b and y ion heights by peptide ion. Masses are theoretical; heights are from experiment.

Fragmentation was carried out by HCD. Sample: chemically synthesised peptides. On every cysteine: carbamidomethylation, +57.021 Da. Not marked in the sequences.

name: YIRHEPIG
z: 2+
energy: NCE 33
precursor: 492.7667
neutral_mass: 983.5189
masses: [189.123,285.661,286.176,350.182,398.709,433.256,455.251,570.315,699.357,708.379,796.410,821.463]
heights: [5,3,16,17,100,10,5,16,47,7,3,2]
ann: ["y2","b4^2","y3","b5^2","b6^2","b3","b7^2","b4","b5","y6","b6","y7"]

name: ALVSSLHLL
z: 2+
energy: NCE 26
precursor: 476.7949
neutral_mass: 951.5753
masses: [132.102,185.128,245.186,284.197,371.229,382.245,384.734,441.276,495.329,582.361,669.393,768.461,881.545]
heights: [4,83,1,10,2,17,10,2,5,16,95,100,3]
ann: ["y1","b2","y2","b3","b4","y3","y7^2","y8^2","y4","y5","y6","y7","y8"]

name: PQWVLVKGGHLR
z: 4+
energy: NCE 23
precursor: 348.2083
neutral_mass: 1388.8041
masses: [175.119,213.135,223.138,226.119,256.161,270.156,288.203,293.856,326.878,334.204,368.210,383.738,388.905,412.198,425.262,431.591,440.280,482.283,483.282,489.814,511.266,539.305,582.854,608.353,624.350,667.400,766.468]
heights: [14,3,2,33,9,19,26,11,8,100,9,73,9,36,7,24,78,9,12,30,53,89,4,3,14,27,3]
ann: ["y1","y3^2","y6^3","b2","y7^3","y5^2","y2","y8^3","y9^3","y6^2","b10^3","y7^2","y10^3","b3","y3","y11^3","y8^2","y4","b9^2","y9^2","b4","y5","y10^2","b11^2","b5","y6","y7"]

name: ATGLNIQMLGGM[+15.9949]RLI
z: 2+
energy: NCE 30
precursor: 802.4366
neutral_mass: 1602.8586
masses: [173.092,230.114,343.198,401.287,457.241,548.323,570.325,605.344,662.365,680.347,698.383,775.449,829.424,906.490,1034.549,1147.633,1261.676,1431.781]
heights: [8,12,15,10,25,6,26,18,96,8,7,55,8,68,100,35,37,5]
ann: ["b2","b3","b4","y3","b5","y4","b6","y5","y6","b13^2","b7","y7","b8","y8","y9","y10","y11","y13"]

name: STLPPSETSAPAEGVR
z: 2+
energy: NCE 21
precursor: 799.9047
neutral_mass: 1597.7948
masses: [399.224,628.341,649.323,705.865,712.351,786.410,887.458,971.468,1200.585,1297.638]
heights: [1,3,100,8,1,1,2,2,4,4]
ann: ["b4","y6","y13^2","y14^2","b7","y8","y9","b10","y12","y13"]

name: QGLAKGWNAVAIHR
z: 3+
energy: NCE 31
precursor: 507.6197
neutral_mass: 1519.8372
masses: [156.593,175.119,186.087,213.135,248.653,298.187,299.171,312.178,333.706,425.262,463.746,496.299,512.278,576.325,595.367,605.341,611.844,666.405,668.386,696.897,780.448,926.484,966.527,1023.548]
heights: [1,22,5,2,8,8,3,11,1,21,2,100,4,6,40,2,8,18,7,10,8,2,2,4]
ann: ["y2^2","y1","b2","y3^2","y4^2","y5^2","b3","y2","y6^2","y3","b9^2","y4","y9^2","y10^2","y5","b12^2","y11^2","y6","y12^2","y13^2","y7","b9","y8","y9"]

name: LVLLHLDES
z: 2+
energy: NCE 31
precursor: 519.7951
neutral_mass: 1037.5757
masses: [106.050,213.160,235.092,326.244,413.719,576.387,600.262,689.471,713.346,804.498,826.430,925.499,933.540]
heights: [17,57,3,7,2,8,37,3,19,11,100,20,9]
ann: ["y1","b2","y2","b3","y7^2","b5","y5","b6","y6","b7","y7","y8","b8"]

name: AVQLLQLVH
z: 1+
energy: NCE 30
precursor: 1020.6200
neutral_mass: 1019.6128
masses: [156.077,171.113,255.145,299.171,368.229,412.255,496.288,525.340,609.372,653.398,766.482,865.551]
heights: [31,10,19,100,30,98,23,81,21,54,57,11]
ann: ["y1","b2","y2","b3","y3","b4","y4","b5","y5","b6","b7","b8"]

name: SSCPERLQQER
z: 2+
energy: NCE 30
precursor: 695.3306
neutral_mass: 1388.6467
masses: [175.071,175.119,304.162,335.102,415.236,432.220,528.283,560.279,608.299,651.815,673.363,717.298,830.383,958.441,1086.500,1215.542]
heights: [4,100,5,7,70,4,23,15,20,6,32,20,13,32,15,93]
ann: ["b2","y1","y2","b3","y6^2","y3","y8^2","y4","y9^2","y10^2","y5","b6","b7","b8","b9","b10"]

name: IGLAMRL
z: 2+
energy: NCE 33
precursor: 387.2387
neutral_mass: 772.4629
masses: [171.113,284.197,288.203,419.243,490.281,603.365,660.386]
heights: [12,2,2,8,41,20,100]
ann: ["b2","b3","y2","y3","y4","y5","y6"]

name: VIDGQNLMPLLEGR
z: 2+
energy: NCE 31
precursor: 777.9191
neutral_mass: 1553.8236
masses: [175.119,213.160,232.140,328.187,361.183,385.208,474.267,513.267,587.351,627.310,684.404,740.394,815.444,871.434,928.528,1042.571,1170.630,1227.651,1342.678]
heights: [4,13,12,6,11,2,8,3,3,5,100,7,53,2,23,34,5,15,30]
ann: ["y1","b2","y2","b3","y3","b4","y4","b5","y5","b6","y6","b7","y7","b8","y8","y9","y10","y11","y12"]